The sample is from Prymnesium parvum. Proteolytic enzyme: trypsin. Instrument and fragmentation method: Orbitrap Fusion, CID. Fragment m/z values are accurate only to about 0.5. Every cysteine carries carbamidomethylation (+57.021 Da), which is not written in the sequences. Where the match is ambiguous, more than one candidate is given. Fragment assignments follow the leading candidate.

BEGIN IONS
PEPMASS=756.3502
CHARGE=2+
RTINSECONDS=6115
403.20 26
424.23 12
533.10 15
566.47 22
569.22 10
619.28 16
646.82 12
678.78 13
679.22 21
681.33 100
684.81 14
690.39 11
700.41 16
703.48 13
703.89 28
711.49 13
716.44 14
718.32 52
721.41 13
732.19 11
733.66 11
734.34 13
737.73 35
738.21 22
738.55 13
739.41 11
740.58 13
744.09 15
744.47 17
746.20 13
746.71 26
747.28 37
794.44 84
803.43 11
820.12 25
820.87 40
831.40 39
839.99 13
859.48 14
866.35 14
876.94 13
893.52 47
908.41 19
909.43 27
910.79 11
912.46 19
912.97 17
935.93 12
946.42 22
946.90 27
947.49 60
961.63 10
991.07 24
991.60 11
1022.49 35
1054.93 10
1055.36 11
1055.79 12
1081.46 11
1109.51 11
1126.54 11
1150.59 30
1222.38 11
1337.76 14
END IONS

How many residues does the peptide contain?
Number of residues: 12.

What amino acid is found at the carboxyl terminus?
It is arginine (R).

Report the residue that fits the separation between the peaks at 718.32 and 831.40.
The match is leucine or isoleucine (L/I): gap 113.08, residue mass 113.08.

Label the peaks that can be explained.
403.20 y(3), 619.28 b(5), 681.33 y(5), 718.32 b(6), 747.28 precursor-H2O²⁺, 794.44 y(6), 803.43 a(7), 831.40 b(7), 893.52 y(7), 946.42 b(8), 1022.49 y(8), 1081.46 a(9), 1109.51 b(9), 1150.59 y(9)

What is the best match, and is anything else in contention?
MTEQEVLDYLDR (0.99)

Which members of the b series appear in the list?
b5, b6, b7, b8 and b9.

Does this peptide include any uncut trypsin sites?
Zero missed sites.

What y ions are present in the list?
y3, y5, y6, y7, y8 and y9.

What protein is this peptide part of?
phosphopyruvate hydratase (AB1Y20_006690, A0AB34IZ43), residues 1 to 12.